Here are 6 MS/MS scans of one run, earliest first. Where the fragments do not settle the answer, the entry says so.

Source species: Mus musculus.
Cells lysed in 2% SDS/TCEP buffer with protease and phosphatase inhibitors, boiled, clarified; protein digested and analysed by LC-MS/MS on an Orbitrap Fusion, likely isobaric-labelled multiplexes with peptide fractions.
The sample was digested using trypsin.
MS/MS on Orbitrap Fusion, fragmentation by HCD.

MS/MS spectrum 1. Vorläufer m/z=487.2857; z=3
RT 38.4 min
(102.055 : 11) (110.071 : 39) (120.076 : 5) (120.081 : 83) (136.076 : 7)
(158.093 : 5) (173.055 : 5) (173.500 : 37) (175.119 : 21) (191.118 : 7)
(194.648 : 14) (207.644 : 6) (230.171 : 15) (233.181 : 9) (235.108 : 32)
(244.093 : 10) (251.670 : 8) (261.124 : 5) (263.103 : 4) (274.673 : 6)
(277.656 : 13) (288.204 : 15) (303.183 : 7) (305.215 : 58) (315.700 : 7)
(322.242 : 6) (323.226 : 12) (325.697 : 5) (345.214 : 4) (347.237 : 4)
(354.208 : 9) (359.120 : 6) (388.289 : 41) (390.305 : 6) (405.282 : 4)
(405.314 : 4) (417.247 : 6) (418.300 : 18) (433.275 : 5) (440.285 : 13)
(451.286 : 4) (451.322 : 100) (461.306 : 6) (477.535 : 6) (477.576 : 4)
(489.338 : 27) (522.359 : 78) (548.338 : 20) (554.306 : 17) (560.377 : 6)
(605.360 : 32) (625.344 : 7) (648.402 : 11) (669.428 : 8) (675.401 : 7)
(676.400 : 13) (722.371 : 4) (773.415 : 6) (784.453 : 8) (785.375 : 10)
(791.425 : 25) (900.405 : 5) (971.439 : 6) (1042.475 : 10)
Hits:
- K[TMTpro]DGADFAK[TMTpro]: probable, 85%
Peak labels:
(102.055 : 11)(none) (110.071 : 39)(none) (120.076 : 5)(none) (120.081 : 83)(imm. F) (136.076 : 7)(none)
(158.093 : 5)(none) (173.055 : 5)(none) (173.500 : 37)(none) (175.119 : 21)(none) (191.118 : 7)(none)
(194.648 : 14)(none) (207.644 : 6)(none) (230.171 : 15)(none) (233.181 : 9)(none) (235.108 : 32)(none)
(244.093 : 10)(internal DGA) (251.670 : 8)(none) (261.124 : 5)(none) (263.103 : 4)(none) (274.673 : 6)(b2 2+)
(277.656 : 13)(none) (288.204 : 15)(none) (303.183 : 7)(b3 2+) (305.215 : 58)(whole tag) (315.700 : 7)(none)
(322.242 : 6)(none) (323.226 : 12)(none) (325.697 : 5)(none) (345.214 : 4)(none) (347.237 : 4)(none)
(354.208 : 9)(none) (359.120 : 6)(internal DGAD) (388.289 : 41)(none) (390.305 : 6)(none) (405.282 : 4)(none)
(405.314 : 4)(a1) (417.247 : 6)(none) (418.300 : 18)(none) (433.275 : 5)(none) (440.285 : 13)(none)
(451.286 : 4)(none) (451.322 : 100)(y1) (461.306 : 6)(none) (477.535 : 6)(none) (477.576 : 4)(none)
(489.338 : 27)(none) (522.359 : 78)(y2) (548.338 : 20)(b2) (554.306 : 17)(none) (560.377 : 6)(none)
(605.360 : 32)(b3) (625.344 : 7)(none) (648.402 : 11)(a4) (669.428 : 8)(y3) (675.401 : 7)(none)
(676.400 : 13)(b4) (722.371 : 4)(none) (773.415 : 6)(b5-H2O) (784.453 : 8)(y4) (785.375 : 10)(none)
(791.425 : 25)(b5) (900.405 : 5)(none) (971.439 : 6)(none) (1042.475 : 10)(none)

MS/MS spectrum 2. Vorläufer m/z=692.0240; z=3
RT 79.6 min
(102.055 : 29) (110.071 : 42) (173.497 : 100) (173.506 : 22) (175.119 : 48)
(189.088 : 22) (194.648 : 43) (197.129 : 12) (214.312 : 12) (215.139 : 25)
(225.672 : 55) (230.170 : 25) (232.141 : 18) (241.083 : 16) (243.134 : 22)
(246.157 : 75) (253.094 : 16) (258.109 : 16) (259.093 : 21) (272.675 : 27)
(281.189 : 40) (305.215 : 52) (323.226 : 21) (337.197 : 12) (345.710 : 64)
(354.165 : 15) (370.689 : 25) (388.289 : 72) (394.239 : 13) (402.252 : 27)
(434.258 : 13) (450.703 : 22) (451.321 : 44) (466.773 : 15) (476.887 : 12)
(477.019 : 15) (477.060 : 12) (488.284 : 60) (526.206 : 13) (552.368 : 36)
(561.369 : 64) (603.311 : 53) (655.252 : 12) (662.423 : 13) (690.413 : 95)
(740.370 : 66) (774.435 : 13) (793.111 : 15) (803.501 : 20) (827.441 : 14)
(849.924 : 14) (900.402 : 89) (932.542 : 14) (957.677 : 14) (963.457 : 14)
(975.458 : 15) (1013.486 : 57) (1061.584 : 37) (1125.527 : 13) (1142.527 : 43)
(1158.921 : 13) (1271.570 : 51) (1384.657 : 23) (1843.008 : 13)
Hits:
- K[TMTpro]QELEEIC[Carbamidomethyl]HDLEAR: probable, 90%
- [TMTpro]-KQELEEIC[Carbamidomethyl]HDLEAR: outside chance, 10%
Peak labels for the leading candidate:
(102.055 : 29)(imm. E) (110.071 : 42)(imm. H) (173.497 : 100)(none) (173.506 : 22)(none) (175.119 : 48)(y1)
(189.088 : 22)(none) (194.648 : 43)(none) (197.129 : 12)(none) (214.312 : 12)(none) (215.139 : 25)(internal EL-CO)
(225.672 : 55)(none) (230.170 : 25)(none) (232.141 : 18)(none) (241.083 : 16)(internal EE-H2O) (243.134 : 22)(internal EL)
(246.157 : 75)(y2) (253.094 : 16)(internal HD) (258.109 : 16)(internal QE) (259.093 : 21)(internal EE) (272.675 : 27)(b2-NH3 2+)
(281.189 : 40)(b2 2+) (305.215 : 52)(whole tag) (323.226 : 21)(none) (337.197 : 12)(b3-NH3 2+) (345.710 : 64)(b3 2+)
(354.165 : 15)(none) (370.689 : 25)(y6 2+) (388.289 : 72)(none) (394.239 : 13)(none) (402.252 : 27)(b4 2+)
(434.258 : 13)(none) (450.703 : 22)(y7 2+) (451.321 : 44)(none) (466.773 : 15)(b5 2+) (476.887 : 12)(none)
(477.019 : 15)(none) (477.060 : 12)(none) (488.284 : 60)(y4) (526.206 : 13)(internal IC[Carbamidomethyl]HD) (552.368 : 36)(none)
(561.369 : 64)(b2) (603.311 : 53)(y5) (655.252 : 12)(none) (662.423 : 13)(a3) (690.413 : 95)(b3)
(740.370 : 66)(y6) (774.435 : 13)(none) (793.111 : 15)(none) (803.501 : 20)(b4) (827.441 : 14)(none)
(849.924 : 14)(none) (900.402 : 89)(y7) (932.542 : 14)(b5) (957.677 : 14)(none) (963.457 : 14)(none)
(975.458 : 15)(none) (1013.486 : 57)(y8) (1061.584 : 37)(b6) (1125.527 : 13)(none) (1142.527 : 43)(y9)
(1158.921 : 13)(none) (1271.570 : 51)(y10) (1384.657 : 23)(y11) (1843.008 : 13)(none)

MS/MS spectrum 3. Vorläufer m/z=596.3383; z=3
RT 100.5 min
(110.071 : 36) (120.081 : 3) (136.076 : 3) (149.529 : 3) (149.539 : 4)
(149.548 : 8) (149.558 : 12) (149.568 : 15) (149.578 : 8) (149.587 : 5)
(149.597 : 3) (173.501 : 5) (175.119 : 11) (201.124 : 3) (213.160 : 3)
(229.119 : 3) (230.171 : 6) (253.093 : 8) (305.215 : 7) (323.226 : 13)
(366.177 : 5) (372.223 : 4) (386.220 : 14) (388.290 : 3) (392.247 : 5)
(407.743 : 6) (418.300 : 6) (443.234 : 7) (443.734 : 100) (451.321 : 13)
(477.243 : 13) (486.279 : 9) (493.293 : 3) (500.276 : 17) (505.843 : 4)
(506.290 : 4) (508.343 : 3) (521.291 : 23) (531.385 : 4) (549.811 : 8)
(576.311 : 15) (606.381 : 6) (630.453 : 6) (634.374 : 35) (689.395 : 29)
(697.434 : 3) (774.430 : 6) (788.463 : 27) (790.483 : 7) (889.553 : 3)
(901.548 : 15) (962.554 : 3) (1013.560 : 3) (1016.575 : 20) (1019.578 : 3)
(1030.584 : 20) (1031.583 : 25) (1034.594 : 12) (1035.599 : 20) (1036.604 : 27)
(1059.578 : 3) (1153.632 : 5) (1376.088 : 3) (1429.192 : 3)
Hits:
- [TMTpro]-SQ[Deamidated]IHDIVLVGGSTR: secure, 99%
Peak labels:
(110.071 : 36)(imm. H) (120.081 : 3)(none) (136.076 : 3)(none) (149.529 : 3)(none) (149.539 : 4)(none)
(149.548 : 8)(none) (149.558 : 12)(none) (149.568 : 15)(none) (149.578 : 8)(none) (149.587 : 5)(none)
(149.597 : 3)(none) (173.501 : 5)(none) (175.119 : 11)(y1) (201.124 : 3)(internal DI-CO) (213.160 : 3)(internal IV)
(229.119 : 3)(internal DI) (230.171 : 6)(none) (253.093 : 8)(internal HD) (305.215 : 7)(whole tag) (323.226 : 13)(none)
(366.177 : 5)(internal IHD) (372.223 : 4)(none) (386.220 : 14)(b4 2+) (388.290 : 3)(none) (392.247 : 5)(b1)
(407.743 : 6)(none) (418.300 : 6)(none) (443.234 : 7)(none) (443.734 : 100)(b5 2+) (451.321 : 13)(none)
(477.243 : 13)(y5) (486.279 : 9)(none) (493.293 : 3)(a2) (500.276 : 17)(b6 2+) (505.843 : 4)(none)
(506.290 : 4)(none) (508.343 : 3)(none) (521.291 : 23)(b2) (531.385 : 4)(none) (549.811 : 8)(b7 2+)
(576.311 : 15)(y6) (606.381 : 6)(a3) (630.453 : 6)(none) (634.374 : 35)(b3) (689.395 : 29)(y7)
(697.434 : 3)(none) (774.430 : 6)(none) (788.463 : 27)(y8) (790.483 : 7)(none) (889.553 : 3)(none)
(901.548 : 15)(y9) (962.554 : 3)(none) (1013.560 : 3)(none) (1016.575 : 20)(y10) (1019.578 : 3)(none)
(1030.584 : 20)(none) (1031.583 : 25)(none) (1034.594 : 12)(none) (1035.599 : 20)(none) (1036.604 : 27)(none)
(1059.578 : 3)(none) (1153.632 : 5)(y11) (1376.088 : 3)(none) (1429.192 : 3)(none)

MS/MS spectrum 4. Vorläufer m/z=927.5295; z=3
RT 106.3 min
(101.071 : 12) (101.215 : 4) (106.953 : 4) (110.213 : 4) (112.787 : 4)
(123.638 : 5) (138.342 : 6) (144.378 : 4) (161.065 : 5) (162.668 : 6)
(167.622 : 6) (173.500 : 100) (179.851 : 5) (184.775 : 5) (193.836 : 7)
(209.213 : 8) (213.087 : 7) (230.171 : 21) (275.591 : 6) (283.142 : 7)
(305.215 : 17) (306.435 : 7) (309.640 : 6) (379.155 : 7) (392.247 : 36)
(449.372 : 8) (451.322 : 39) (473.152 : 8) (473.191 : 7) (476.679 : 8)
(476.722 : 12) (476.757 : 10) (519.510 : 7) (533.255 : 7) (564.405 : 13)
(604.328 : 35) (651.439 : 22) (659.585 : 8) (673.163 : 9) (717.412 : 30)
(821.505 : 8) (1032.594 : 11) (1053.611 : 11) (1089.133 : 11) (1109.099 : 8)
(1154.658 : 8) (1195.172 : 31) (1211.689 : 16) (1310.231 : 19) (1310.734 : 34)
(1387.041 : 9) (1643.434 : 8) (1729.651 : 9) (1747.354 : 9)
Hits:
- [TMTpro]-SPDLPN[Deamidated]AAQAQK[TMTpro]EEQLK[TMTpro]: outside chance, 25%
- [TMTpro]-SPDLPNAAQ[Deamidated]AQK[TMTpro]EEQLK[TMTpro]: outside chance, 20%
- [TMTpro]-SPDLPNAAQAQ[Deamidated]K[TMTpro]EEQLK[TMTpro]: outside chance, 15%
Peak labels for the leading candidate:
(101.071 : 12)(imm. Q) (101.215 : 4)(none) (106.953 : 4)(none) (110.213 : 4)(none) (112.787 : 4)(none)
(123.638 : 5)(none) (138.342 : 6)(none) (144.378 : 4)(none) (161.065 : 5)(none) (162.668 : 6)(none)
(167.622 : 6)(none) (173.500 : 100)(none) (179.851 : 5)(none) (184.775 : 5)(none) (193.836 : 7)(none)
(209.213 : 8)(none) (213.087 : 7)(none) (230.171 : 21)(none) (275.591 : 6)(none) (283.142 : 7)(none)
(305.215 : 17)(whole tag) (306.435 : 7)(none) (309.640 : 6)(none) (379.155 : 7)(none) (392.247 : 36)(b1)
(449.372 : 8)(none) (451.322 : 39)(y1) (473.152 : 8)(none) (473.191 : 7)(none) (476.679 : 8)(none)
(476.722 : 12)(none) (476.757 : 10)(none) (519.510 : 7)(none) (533.255 : 7)(none) (564.405 : 13)(y2)
(604.328 : 35)(b3) (651.439 : 22)(none) (659.585 : 8)(none) (673.163 : 9)(none) (717.412 : 30)(b4)
(821.505 : 8)(y4) (1032.594 : 11)(y13 2+) (1053.611 : 11)(none) (1089.133 : 11)(y14 2+) (1109.099 : 8)(b15 2+)
(1154.658 : 8)(none) (1195.172 : 31)(y16 2+) (1211.689 : 16)(none) (1310.231 : 19)(none) (1310.734 : 34)(none)
(1387.041 : 9)(none) (1643.434 : 8)(none) (1729.651 : 9)(none) (1747.354 : 9)(none)

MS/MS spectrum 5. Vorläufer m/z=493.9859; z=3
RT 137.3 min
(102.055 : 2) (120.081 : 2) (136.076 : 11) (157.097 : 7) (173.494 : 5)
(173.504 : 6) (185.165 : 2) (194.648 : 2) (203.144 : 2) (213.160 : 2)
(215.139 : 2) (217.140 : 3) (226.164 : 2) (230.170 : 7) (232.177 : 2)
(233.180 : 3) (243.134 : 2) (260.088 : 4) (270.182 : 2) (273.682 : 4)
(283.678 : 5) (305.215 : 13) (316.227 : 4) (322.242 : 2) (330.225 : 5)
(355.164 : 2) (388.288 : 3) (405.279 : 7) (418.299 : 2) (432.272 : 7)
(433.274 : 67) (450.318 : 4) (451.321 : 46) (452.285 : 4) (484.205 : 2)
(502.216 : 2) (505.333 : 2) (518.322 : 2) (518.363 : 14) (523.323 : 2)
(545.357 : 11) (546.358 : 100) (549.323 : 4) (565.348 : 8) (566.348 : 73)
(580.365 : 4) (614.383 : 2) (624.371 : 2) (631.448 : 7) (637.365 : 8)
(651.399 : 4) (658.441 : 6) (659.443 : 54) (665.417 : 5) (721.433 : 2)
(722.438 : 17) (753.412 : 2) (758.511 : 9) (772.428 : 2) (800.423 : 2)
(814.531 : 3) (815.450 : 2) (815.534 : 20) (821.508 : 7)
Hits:
- [TMTpro]-QLIVGVN[Deamidated]K[TMTpro]: secure, 98%
Peak labels:
(102.055 : 2)(none) (120.081 : 2)(none) (136.076 : 11)(none) (157.097 : 7)(internal VG) (173.494 : 5)(none)
(173.504 : 6)(none) (185.165 : 2)(internal IV-CO) (194.648 : 2)(none) (203.144 : 2)(none) (213.160 : 2)(internal IV)
(215.139 : 2)(none) (217.140 : 3)(none) (226.164 : 2)(y1 2+) (230.170 : 7)(none) (232.177 : 2)(none)
(233.180 : 3)(none) (243.134 : 2)(none) (260.088 : 4)(none) (270.182 : 2)(internal IVG) (273.682 : 4)(none)
(283.678 : 5)(y2 2+) (305.215 : 13)(whole tag) (316.227 : 4)(none) (322.242 : 2)(none) (330.225 : 5)(none)
(355.164 : 2)(none) (388.288 : 3)(none) (405.279 : 7)(a1) (418.299 : 2)(none) (432.272 : 7)(none)
(433.274 : 67)(b1) (450.318 : 4)(none) (451.321 : 46)(y1) (452.285 : 4)(none) (484.205 : 2)(none)
(502.216 : 2)(none) (505.333 : 2)(none) (518.322 : 2)(none) (518.363 : 14)(a2) (523.323 : 2)(none)
(545.357 : 11)(none) (546.358 : 100)(b2) (549.323 : 4)(y2-NH3) (565.348 : 8)(none) (566.348 : 73)(y2)
(580.365 : 4)(none) (614.383 : 2)(none) (624.371 : 2)(none) (631.448 : 7)(a3) (637.365 : 8)(none)
(651.399 : 4)(none) (658.441 : 6)(none) (659.443 : 54)(b3) (665.417 : 5)(y3) (721.433 : 2)(none)
(722.438 : 17)(y4) (753.412 : 2)(none) (758.511 : 9)(b4) (772.428 : 2)(none) (800.423 : 2)(none)
(814.531 : 3)(none) (815.450 : 2)(none) (815.534 : 20)(b5) (821.508 : 7)(y5)

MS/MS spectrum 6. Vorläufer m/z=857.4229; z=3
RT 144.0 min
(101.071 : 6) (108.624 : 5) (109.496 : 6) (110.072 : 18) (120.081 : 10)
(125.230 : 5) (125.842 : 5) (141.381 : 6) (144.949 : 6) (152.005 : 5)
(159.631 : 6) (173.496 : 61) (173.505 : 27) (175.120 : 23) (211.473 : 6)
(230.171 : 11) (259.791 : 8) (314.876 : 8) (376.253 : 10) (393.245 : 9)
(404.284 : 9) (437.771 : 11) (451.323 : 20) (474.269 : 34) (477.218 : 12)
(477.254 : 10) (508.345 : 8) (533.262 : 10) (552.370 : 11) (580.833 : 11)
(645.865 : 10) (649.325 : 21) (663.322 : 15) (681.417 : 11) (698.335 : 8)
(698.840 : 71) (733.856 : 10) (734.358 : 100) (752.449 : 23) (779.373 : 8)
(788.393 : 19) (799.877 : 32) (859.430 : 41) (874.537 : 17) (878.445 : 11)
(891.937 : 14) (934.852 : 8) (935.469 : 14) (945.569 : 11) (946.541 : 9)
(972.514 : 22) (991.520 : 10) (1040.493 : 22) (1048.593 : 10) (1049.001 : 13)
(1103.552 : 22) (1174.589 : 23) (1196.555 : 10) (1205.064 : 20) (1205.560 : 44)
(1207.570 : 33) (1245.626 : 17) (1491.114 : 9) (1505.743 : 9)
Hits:
- [TMTpro]-ADRDESSPYAAMLAAQDVAQ[Deamidated]R: probable, 95%
Peak labels:
(101.071 : 6)(imm. Q) (108.624 : 5)(none) (109.496 : 6)(none) (110.072 : 18)(none) (120.081 : 10)(none)
(125.230 : 5)(none) (125.842 : 5)(none) (141.381 : 6)(none) (144.949 : 6)(none) (152.005 : 5)(none)
(159.631 : 6)(none) (173.496 : 61)(none) (173.505 : 27)(none) (175.120 : 23)(y1) (211.473 : 6)(none)
(230.171 : 11)(none) (259.791 : 8)(none) (314.876 : 8)(none) (376.253 : 10)(b1) (393.245 : 9)(none)
(404.284 : 9)(none) (437.771 : 11)(none) (451.323 : 20)(none) (474.269 : 34)(y4) (477.218 : 12)(none)
(477.254 : 10)(none) (508.345 : 8)(none) (533.262 : 10)(b7 2+) (552.370 : 11)(none) (580.833 : 11)(none)
(645.865 : 10)(none) (649.325 : 21)(none) (663.322 : 15)(b9 2+) (681.417 : 11)(none) (698.335 : 8)(none)
(698.840 : 71)(b10 2+) (733.856 : 10)(none) (734.358 : 100)(b11 2+) (752.449 : 23)(none) (779.373 : 8)(none)
(788.393 : 19)(y7) (799.877 : 32)(b12 2+) (859.430 : 41)(y8) (874.537 : 17)(none) (878.445 : 11)(none)
(891.937 : 14)(b14 2+) (934.852 : 8)(none) (935.469 : 14)(none) (945.569 : 11)(none) (946.541 : 9)(none)
(972.514 : 22)(y9) (991.520 : 10)(none) (1040.493 : 22)(y19 2+) (1048.593 : 10)(none) (1049.001 : 13)(b17 2+)
(1103.552 : 22)(y10) (1174.589 : 23)(y11) (1196.555 : 10)(none) (1205.064 : 20)(none) (1205.560 : 44)(none)
(1207.570 : 33)(none) (1245.626 : 17)(y12) (1491.114 : 9)(none) (1505.743 : 9)(y14)